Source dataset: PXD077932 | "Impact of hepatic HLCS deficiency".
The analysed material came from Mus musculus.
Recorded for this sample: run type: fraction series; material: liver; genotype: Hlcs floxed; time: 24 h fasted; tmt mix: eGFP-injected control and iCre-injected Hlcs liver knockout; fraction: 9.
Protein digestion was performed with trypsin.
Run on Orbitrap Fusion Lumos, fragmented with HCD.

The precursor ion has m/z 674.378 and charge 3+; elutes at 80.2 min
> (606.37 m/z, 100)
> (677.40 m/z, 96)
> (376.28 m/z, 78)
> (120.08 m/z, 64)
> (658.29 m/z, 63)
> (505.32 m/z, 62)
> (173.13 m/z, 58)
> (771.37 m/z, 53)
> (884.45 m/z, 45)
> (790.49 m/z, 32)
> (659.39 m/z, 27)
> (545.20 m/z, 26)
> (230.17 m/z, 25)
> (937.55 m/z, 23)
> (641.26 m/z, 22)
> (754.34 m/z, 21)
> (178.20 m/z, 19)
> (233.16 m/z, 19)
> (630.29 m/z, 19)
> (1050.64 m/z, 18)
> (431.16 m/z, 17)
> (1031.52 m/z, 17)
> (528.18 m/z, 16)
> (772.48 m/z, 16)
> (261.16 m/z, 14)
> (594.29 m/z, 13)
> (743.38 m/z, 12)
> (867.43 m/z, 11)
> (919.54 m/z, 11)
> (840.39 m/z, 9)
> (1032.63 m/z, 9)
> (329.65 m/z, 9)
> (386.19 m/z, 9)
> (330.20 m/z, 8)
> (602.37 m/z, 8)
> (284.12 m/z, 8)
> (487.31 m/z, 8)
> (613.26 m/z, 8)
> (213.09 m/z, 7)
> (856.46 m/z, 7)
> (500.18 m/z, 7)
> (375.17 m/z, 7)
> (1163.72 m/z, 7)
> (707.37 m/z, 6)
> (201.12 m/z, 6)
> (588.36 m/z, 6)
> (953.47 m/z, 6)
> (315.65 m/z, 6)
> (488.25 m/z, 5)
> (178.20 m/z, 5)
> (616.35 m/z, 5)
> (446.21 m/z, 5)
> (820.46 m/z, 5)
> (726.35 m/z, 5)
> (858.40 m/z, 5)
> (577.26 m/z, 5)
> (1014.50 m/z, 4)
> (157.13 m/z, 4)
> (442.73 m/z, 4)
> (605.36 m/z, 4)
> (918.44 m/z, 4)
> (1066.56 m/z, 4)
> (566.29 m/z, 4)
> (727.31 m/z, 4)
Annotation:
376.28 → y1
505.32 → y2
606.37 → y3
677.40 → y4
790.49 → y5
937.55 → y6
1050.64 → y7
1163.72 → y8
201.12 → b2
858.40 → b8
487.31 → y2-H2O
588.36 → y3-H2O
659.39 → y4-H2O
330.20 → y4-H2O++
772.48 → y5-H2O
919.54 → y6-H2O
1032.63 → y7-H2O
613.26 → b6-H2O
727.31 → b7-H2O
840.39 → b8-H2O
953.47 → b9-H2O
1066.56 → b10-H2O
173.13 → a2
213.09 → internal PD
233.16 → internal LF-CO
261.16 → internal LF
284.12 → internal PDA
375.17 → internal M(+15.99)NL
431.16 → internal PDAM(+15.99)
446.21 → internal AM(+15.99)NL
488.25 → internal M(+15.99)NLI
545.20 → internal PDAM(+15.99)N
658.29 → internal PDAM(+15.99)NL
120.08 → F immonium
230.17 → intact tag
Likeliest peptide: SIPDAM(+15.99)NLILFLATEK(+229.16) - very likely, 95%
Backbone bonds with an ion: 9 of 15 | From protein: Leucine-rich PPR motif-containing protein, mitochondrial (Lrpprc, Q6PB66) | Protein positions: 333-348 | Protein's organism: Mus musculus | Order taken from the database: S1-I2, P3-L8